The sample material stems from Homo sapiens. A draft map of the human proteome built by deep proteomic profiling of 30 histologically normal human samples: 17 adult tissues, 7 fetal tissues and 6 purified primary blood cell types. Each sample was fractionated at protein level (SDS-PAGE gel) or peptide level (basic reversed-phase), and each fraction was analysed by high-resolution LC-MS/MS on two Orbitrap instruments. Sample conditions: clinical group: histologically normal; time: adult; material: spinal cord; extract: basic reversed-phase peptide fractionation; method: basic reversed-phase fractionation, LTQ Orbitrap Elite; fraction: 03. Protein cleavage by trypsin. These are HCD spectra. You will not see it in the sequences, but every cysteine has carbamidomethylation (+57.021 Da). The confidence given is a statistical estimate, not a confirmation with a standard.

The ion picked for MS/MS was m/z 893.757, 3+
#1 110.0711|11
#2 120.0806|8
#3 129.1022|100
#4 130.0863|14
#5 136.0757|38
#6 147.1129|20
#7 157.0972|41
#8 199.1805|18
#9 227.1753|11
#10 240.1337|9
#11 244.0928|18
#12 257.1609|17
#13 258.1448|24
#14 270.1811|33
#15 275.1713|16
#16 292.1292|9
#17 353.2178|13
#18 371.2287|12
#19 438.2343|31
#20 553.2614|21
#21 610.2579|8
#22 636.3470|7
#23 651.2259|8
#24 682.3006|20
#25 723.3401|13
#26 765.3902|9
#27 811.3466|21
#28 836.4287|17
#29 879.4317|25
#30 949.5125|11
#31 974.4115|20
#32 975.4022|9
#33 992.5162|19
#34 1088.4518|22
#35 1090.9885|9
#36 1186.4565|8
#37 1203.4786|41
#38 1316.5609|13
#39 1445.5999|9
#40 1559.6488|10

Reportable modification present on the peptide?
Yes, as follows: carbamylation on the N-terminus.

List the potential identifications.
[+43.0058]-LLTQHENIKNEIDNYEEDYQK
Reliability: 99%

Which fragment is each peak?
  110.0711 immonium H
  129.1022 a1
  130.0863 y1-NH3
  136.0757 immonium Y
  147.1129 y1
  157.0972 b1
  244.0928 internal-EN
  257.1609 y2-H2O
  258.1448 y2-NH3
  270.1811 b2
  275.1713 y2
  292.1292 internal-YQ
  353.2178 b3-H2O
  371.2287 b3
  438.2343 y3
  553.2614 y4
  636.3470 b5
  682.3006 y5
  765.3902 b6
  811.3466 y6
  879.4317 b7
  974.4115 y7
  992.5162 b8
  1088.4518 y8
  1090.9885 y17 2+
  1186.4565 y9-NH3
  1203.4786 y9
  1316.5609 y10
  1445.5999 y11
  1559.6488 y12

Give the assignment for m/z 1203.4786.
The signal at m/z 1203.4786 corresponds to y9, namely the last 9 residues (DNYEEDYQK), charge 1+.

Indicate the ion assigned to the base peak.
Peak m/z 129.1022 -> a1: the first residue (L), charge 1+, minus CO.

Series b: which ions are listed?
b1, b2, b3, b5, b6, b7 and b8.